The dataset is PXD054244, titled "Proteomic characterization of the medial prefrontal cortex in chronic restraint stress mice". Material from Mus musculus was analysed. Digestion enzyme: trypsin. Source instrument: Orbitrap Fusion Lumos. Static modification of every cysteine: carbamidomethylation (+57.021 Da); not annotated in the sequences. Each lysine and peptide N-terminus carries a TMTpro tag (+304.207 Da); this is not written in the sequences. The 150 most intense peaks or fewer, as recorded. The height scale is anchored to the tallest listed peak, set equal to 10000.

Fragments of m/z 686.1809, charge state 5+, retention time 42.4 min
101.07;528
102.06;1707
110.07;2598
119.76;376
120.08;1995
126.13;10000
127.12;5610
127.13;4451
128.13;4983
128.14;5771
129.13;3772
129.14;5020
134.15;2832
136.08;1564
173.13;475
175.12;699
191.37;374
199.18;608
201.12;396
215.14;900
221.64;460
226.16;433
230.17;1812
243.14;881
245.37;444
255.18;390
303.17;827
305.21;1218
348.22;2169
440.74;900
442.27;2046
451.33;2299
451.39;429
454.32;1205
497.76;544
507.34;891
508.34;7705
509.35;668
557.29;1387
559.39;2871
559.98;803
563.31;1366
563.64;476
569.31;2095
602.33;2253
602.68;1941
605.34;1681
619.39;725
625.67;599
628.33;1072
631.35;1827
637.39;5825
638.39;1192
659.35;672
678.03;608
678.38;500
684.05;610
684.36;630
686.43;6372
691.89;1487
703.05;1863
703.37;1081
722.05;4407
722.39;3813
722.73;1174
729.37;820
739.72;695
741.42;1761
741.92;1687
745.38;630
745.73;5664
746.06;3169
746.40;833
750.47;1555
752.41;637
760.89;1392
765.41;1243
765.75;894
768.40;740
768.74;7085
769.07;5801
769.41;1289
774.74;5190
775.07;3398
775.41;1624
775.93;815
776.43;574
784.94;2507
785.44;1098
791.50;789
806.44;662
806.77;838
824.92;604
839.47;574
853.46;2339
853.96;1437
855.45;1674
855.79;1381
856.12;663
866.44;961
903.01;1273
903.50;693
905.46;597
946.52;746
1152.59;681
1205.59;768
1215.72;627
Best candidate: WNTEDKVSHVSTGGGASLELLEGK
Confidence: 99%
Calculated mass: 3425.8612 Da; Mass error: +2.0 ppm; Matched intensity: 66%; Cleavages seen: 16 of 23; Protein: Phosphoglycerate kinase 1 (Pgk1, P09411); Residues: 383-406; Measured neutral mass: 3425.868 Da; Residues the ladder does not order: W1-N2, T3-K6, T12-G14, L18-E19
Fragment annotation:
* 102.06 = E immonium
* 110.07 = H immonium
* 126.13 = reporter
* 127.12 = reporter
* 127.13 = reporter
* 128.13 = reporter
* 128.14 = reporter
* 129.13 = reporter
* 129.14 = reporter
* 134.15 = reporter
* 173.13 = internal SL-CO
* 201.12 = internal SL
* 215.14 = internal LE-CO
* 226.16 = y1^2+
* 243.14 = internal LE
* 305.21 = cleaved tag
* 451.33 = y1
* 508.34 = y2
* 509.35 = y2 13C
* 569.31 = b9^3+
* 602.33 = b10^3+
* 605.34 = b2
* 631.35 = b11^3+
* 637.39 = y3
* 638.39 = y3 13C
* 691.89 = b6^2+
* 703.05 = b14^3+
* 722.05 = b15^3+
* 722.39 = b15^3+ 13C
* 722.73 = b15^3+ 13C2
* 741.42 = b7^2+
* 741.92 = b7^2+ 13C
* 745.73 = b16^3+
* 746.06 = b16^3+ 13C
* 746.40 = b16^3+ 13C2
* 750.47 = y4
* 774.74 = b17^3+
* 775.07 = b17^3+ 13C
* 775.41 = b17^3+ 13C2
* 775.93 = b8-H2O^2+
* 776.43 = b8-H2O^2+ 13C
* 784.94 = b8^2+
* 785.44 = b8^2+ 13C
* 853.46 = b9^2+
* 853.96 = b9^2+ 13C
* 855.45 = b19^3+
* 855.79 = b19^3+ 13C
* 856.12 = b19^3+ 13C2
* 903.01 = b10^2+
* 903.50 = b10^2+ 13C
* 946.52 = b11^2+
* 1152.59 = b17-H2O^2+
Likely also present: LGKPLPPNVGFFHTAPPMGR, 4+, precursor 686.15. Ions: y1 175.12, y5 557.29, y6 628.33, y7 729.37, y8 866.44